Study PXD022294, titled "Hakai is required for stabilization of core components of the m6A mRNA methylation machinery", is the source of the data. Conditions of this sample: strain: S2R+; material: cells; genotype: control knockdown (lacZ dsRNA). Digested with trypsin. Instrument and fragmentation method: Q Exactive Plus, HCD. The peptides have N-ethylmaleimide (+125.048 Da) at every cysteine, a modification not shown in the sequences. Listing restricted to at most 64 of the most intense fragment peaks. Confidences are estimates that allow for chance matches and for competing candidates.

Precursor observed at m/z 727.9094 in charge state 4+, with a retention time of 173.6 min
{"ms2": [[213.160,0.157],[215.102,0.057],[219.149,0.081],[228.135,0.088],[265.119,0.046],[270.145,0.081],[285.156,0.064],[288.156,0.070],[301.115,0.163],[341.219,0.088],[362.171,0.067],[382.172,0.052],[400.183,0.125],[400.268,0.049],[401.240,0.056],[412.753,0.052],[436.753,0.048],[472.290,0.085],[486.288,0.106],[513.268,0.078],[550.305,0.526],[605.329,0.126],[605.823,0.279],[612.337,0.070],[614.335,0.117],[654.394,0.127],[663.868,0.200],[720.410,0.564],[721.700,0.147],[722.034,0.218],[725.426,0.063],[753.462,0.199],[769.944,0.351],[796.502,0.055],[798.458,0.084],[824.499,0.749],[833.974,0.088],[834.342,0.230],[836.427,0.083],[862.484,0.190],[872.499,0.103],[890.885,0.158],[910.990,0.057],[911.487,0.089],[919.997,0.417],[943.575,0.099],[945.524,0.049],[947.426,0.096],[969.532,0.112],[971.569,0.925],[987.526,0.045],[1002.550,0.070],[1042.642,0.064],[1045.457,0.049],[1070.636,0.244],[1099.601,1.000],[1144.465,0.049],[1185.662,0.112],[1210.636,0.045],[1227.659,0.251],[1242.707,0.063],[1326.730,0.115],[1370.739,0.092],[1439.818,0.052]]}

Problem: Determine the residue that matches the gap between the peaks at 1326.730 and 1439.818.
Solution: Peak-to-peak difference 113.088; matches leucine or isoleucine (L/I), residue mass 113.084.

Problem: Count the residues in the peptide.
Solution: Residues: 27.

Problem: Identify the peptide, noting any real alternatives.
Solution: VVLRGEVAFVDGQVLVQPGFGQNVRPK (prob. 99%)

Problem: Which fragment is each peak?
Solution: 213.160 (internal-VL) | 215.102 (internal-VD) | 228.135 (internal-QV) | 285.156 (internal-GQV) | 301.115 (internal-DGQ) | 341.219 (internal-QVL) | 362.171 (internal-FVD) | 400.183 (internal-VDGQ) | 400.268 (y3) | 412.753 (b8(2+)) | 486.288 (b9(2+)) | 550.305 (y10(2+)) | 605.823 (y11-17(2+)) | 614.335 (y11(2+)) | 654.394 (b6) | 663.868 (y12(2+)) | 720.410 (y13(2+)) | 753.462 (b7) | 769.944 (y14(2+)) | 796.502 (a8) | 798.458 (y7) | 824.499 (b8) | 833.974 (y15(2+)) | 862.484 (y16(2+)) | 910.990 (y17-18(2+)) | 911.487 (y17-17(2+)) | 919.997 (y17(2+)) | 943.575 (a9) | 945.524 (y8) | 969.532 (y18(2+)) | 971.569 (b9) | 1002.550 (y9) | 1042.642 (a10) | 1070.636 (b10) | 1099.601 (y10) | 1185.662 (b11) | 1210.636 (y11-17) | 1227.659 (y11) | 1326.730 (y12) | 1370.739 (b13) | 1439.818 (y13)